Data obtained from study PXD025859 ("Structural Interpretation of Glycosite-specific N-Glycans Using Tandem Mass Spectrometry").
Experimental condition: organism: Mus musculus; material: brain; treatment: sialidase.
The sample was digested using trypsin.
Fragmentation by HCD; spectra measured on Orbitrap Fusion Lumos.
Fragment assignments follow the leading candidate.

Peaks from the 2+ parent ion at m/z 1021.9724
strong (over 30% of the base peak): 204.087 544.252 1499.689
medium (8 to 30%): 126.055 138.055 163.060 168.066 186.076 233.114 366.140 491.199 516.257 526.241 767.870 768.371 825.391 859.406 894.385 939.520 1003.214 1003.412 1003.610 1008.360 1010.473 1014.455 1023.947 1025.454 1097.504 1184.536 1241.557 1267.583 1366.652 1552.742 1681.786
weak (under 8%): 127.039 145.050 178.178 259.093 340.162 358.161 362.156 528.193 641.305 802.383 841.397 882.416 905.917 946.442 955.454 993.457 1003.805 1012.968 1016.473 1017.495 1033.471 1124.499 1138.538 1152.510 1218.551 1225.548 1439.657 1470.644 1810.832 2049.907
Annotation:
b7	544.25
y16	1499.69
b19	1552.74
y4	491.20
b13	1010.47
a7	516.26
y2	233.11
b15	1184.54
b14	1097.50
b16	1241.56
b7-H2O	526.24
b20	1681.79
y8	859.41
b10	825.39
y9	946.44
y10	1033.47
b18	1439.66
EE internal	259.09
b21	1810.83
y3	362.16
y13	1218.55
EEV internal	358.16
y7	802.38
b8	641.31
PGGGA internal	340.16
b11	882.42
y8-H2O	841.40
precursor-H2O(2+)	1012.97
Putative peptide: GFPGGGAPPSGGASSGPTIEEVD
Posterior probability: 99%
Calculated monoisotopic mass: 2041.9229 Da
Bonds covered: 12 of 22
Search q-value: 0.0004
Precursor neutral mass: 2041.930 Da
Peptide ends: one end was not made by the enzyme
Order not shown by the fragments: G1-A7, P9-S10, G12-A13, P17-T18, V22-D23